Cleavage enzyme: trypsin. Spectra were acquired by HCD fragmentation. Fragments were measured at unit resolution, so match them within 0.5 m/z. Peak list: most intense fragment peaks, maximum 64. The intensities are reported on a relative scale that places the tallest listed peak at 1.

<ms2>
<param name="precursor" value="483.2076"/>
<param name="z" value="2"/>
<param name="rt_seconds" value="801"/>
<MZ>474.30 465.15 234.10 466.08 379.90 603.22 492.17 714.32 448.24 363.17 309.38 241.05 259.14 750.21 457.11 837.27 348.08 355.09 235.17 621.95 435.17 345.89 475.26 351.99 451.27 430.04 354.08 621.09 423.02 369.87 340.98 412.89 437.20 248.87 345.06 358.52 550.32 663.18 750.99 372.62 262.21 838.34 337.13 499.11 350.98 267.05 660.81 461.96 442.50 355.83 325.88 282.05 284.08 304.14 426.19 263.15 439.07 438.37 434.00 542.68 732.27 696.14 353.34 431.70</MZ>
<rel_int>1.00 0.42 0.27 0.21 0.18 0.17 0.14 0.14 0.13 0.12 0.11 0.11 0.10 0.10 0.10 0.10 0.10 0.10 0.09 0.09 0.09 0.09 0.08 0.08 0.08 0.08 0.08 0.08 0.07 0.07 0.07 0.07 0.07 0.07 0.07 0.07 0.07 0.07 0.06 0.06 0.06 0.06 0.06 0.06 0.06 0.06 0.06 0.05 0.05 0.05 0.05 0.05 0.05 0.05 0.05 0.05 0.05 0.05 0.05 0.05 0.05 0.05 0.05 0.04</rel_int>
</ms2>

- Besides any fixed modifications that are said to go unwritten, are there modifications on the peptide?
  Nope.

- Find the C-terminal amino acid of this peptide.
  Lysine [K].

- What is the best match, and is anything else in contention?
  1. QSEEEESK, probability 99%

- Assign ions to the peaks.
  234.10 [y2], 345.06 [b3], 363.17 [y3], 457.11 [b4-NH3], 474.30 [p-H2O++], 492.17 [y4], 603.22 [b5], 750.21 [y6], 837.27 [y7], 838.34 [y7 iso1]

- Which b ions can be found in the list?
  b3 and b5.